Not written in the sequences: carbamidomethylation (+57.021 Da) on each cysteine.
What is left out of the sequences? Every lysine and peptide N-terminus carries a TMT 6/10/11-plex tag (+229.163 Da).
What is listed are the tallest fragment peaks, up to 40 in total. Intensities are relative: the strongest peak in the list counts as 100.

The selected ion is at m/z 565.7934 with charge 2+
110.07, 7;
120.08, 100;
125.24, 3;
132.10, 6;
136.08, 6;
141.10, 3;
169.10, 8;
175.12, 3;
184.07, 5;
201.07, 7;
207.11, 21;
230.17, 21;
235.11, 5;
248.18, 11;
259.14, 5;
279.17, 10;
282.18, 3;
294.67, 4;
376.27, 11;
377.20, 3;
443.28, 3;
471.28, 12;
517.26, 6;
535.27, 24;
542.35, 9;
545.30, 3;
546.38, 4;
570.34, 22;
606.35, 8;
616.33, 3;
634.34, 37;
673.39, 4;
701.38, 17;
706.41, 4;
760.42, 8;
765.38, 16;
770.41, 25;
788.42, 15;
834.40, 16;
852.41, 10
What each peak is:
| m/z | ion |
|---|---|
| 132.10 | y1 |
| 279.17 | y2 |
| 377.20 | b1 |
| 535.27 | b3 |
| 634.34 | b4 |
| 765.38 | b5 |
| 852.41 | b6 |
| 471.28 | b3-CH4SO |
| 517.26 | b3-H2O |
| 570.34 | b4-CH4SO |
| 616.33 | b4-H2O |
| 701.38 | b5-CH4SO |
| 788.42 | b6-CH4SO |
| 834.40 | b6-H2O |
| 606.35 | a4 |
| 207.11 | int SF-CO |
| 235.11 | int SF |
| 120.08 | imm F |
| 230.17 | tag ion |
Best match: M[Oxidation]GTVMSFL
Certainty: very strong
Precursor error: +0.7 ppm; Matched intensity: 72%; Bond coverage: 6 of 7; From protein: D-dopachrome decarboxylase (ddt, A0A8C4ZP67); Location: 111-118; Species: Gadus morhua; Precursor neutral mass: 1129.572 Da; Order taken from the database: G2-T3

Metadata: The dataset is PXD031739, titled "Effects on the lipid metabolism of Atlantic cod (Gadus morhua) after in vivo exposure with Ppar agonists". Source organism: Gadus morhua. Juvenile male Atlantic cod were injected with the Ppar agonists WY-14,643 or GW501516 at low and high dose, or with solvent control. Liver proteomics with TMT 10-plex labelling was used to study effects on lipid metabolism. Recorded for this sample: material: liver. enzyme=trypsin. The instrument in this experiment was Q Exactive; ions were fragmented by HCD.